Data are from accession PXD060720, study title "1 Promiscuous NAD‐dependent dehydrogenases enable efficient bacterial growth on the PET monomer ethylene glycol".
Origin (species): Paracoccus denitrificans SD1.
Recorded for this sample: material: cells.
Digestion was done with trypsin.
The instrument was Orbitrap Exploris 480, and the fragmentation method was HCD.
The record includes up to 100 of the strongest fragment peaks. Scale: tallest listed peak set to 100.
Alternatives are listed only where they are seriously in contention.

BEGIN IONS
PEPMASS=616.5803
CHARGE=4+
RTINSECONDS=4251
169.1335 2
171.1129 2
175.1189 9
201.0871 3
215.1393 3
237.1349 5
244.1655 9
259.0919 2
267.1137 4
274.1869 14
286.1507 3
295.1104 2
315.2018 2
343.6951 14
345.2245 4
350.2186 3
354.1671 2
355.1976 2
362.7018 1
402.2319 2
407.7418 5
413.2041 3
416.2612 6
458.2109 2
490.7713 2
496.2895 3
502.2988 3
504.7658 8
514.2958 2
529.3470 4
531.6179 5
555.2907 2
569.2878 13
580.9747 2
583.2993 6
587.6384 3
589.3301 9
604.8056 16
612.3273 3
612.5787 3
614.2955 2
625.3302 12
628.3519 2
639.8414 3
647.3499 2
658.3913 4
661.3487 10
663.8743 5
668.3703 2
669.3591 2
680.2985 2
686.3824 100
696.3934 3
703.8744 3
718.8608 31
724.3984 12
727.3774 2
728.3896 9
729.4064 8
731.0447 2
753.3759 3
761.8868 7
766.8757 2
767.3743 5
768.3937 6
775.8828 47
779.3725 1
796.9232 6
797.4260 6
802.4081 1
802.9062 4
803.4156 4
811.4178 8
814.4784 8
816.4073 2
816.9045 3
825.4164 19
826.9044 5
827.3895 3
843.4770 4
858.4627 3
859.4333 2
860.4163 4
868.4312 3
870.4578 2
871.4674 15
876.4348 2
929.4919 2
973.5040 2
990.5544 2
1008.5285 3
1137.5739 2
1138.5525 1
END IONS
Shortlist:
* REPIEVFHEALDNVKPSVEVR 99%
Elemental formula: C109H175N31O34; Calculated mass: 2462.2918 Da; Precursor mass error: +0.1 ppm; Intensity explained: 72%; Cleavages seen: 17 of 20; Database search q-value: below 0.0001; Taxon: Paracoccus denitrificans
Assigned peaks: 686.3824 (y6); 775.8828 (b13(2+)); 718.8608 (b12(2+)); 825.4164 (b14(2+)); 604.8056 (b10(2+)); 871.4674 (b7); 343.6951 (y6(2+)); 274.1869 (y2); 569.2878 (b9(2+)); 724.3984 (b6); 625.3302 (b5); 661.3487 (b11(2+)); 589.3301 (y5); 728.3896 (y13(2+)); 175.1189 (y1); 504.7658 (b8(2+)); 814.4784 (y7); 797.4260 (y14(2+) iso1); 796.9232 (y14(2+)); 531.6179 (y14(3+)); 767.3743 (b13-17(2+)); 407.7418 (y7(2+)); 663.8743 (y12(2+)); 843.4770 (a7); 1008.5285 (b8); 816.9045 (b14-17(2+)); 496.2895 (b4); 286.1507 (b2); 502.2988 (y4); 612.5787 (prec-17(4+) iso1); 413.2041 (int PSVE); 201.0871 (int EA); 612.3273 (prec-17(4+)); 514.2958 (y9(2+)); 870.4578 (y15(2+)); 1137.5739 (b9); 668.3703 (y6-18); 766.8757 (b13-18(2+)); 669.3591 (y6-17); 628.3519 (y11(2+)); 816.4073 (b14-18(2+)); 362.7018 (b6(2+))